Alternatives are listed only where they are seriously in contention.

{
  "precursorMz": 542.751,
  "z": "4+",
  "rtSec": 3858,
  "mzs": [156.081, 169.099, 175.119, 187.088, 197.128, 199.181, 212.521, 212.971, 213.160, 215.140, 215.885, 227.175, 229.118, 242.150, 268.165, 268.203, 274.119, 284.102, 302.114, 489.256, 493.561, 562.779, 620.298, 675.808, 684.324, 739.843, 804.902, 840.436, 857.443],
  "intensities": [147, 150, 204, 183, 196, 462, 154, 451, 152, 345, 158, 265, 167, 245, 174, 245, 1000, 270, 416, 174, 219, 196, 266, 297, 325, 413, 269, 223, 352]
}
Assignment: DWEELQQDFHGIQETHR
Certainty: confident
Modified residues: none
Calculated monoisotopic mass: 2166.9719 Da
Intensity explained: 53%
Protein's organism: Bos taurus
Peak labels: 175.12 y1; 242.15 int. LQ; 274.12 a2; 284.10 b2-H2O; 302.11 b2; 489.26 y8 2+; 562.78 y9 2+; 620.30 y10 2+; 675.81 y11-NH3 2+; 684.32 y11 2+; 739.84 y12-NH3 2+; 804.90 y13 2+; 840.44 y7

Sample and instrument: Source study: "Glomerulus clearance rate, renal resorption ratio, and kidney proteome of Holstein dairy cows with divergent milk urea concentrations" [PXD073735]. Biological source: Bos taurus. Sample conditions: strain: German Holstein; material: kidney cortex and medulla; medium: total mixed ration, 15% crude protein. Protease: trypsin. The measurements were made on Q Exactive HF.